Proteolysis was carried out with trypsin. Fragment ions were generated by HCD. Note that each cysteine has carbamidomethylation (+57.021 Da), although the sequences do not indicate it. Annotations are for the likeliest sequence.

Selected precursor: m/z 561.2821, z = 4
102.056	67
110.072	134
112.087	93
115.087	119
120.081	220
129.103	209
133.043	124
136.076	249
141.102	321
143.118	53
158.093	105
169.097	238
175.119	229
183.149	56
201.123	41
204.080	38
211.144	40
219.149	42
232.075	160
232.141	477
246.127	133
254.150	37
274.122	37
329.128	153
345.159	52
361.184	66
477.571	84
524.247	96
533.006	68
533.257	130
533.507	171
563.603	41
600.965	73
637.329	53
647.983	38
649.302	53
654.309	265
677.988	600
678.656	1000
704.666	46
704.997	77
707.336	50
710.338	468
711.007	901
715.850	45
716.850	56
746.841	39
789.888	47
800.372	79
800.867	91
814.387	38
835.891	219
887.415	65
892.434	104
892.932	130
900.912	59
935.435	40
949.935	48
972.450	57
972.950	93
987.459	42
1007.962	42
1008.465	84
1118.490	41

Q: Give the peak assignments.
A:
- 175.119: y1
- 232.141: y2
- 361.184: y3
- 524.247: y4
- 637.329: y5
- 1118.490: y9
- 715.850: y11^2
- 477.571: y11^3
- 600.965: y15^3
- 654.309: y16^3
- 677.988: y17^3
- 710.338: y18^3
- 533.006: y18^4
- 211.144: b2
- 158.093: y1-17
- 707.336: y11-17^2
- 800.372: y13-17^2
- 835.891: y14-17^2
- 892.434: y15-17^2
- 972.450: y16-17^2
- 1007.962: y17-17^2
- 183.149: a2
- 329.128: int PAC
- 345.159: int ACI
- 102.056: imm E
- 112.087: imm R-17
- 133.043: imm C(cam)
- 136.076: imm Y
- 533.257: y18^4 isotope
- 533.507: y18^4 2nd isotope
- 800.867: y13-17^2 isotope
- 892.932: y15-17^2 isotope
- 972.950: y16-17^2 isotope
- 1008.465: y17-17^2 isotope

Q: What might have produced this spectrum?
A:
#1 IPACIAGERRYGTCIYQ[Deamidated]GR (confidence 99%)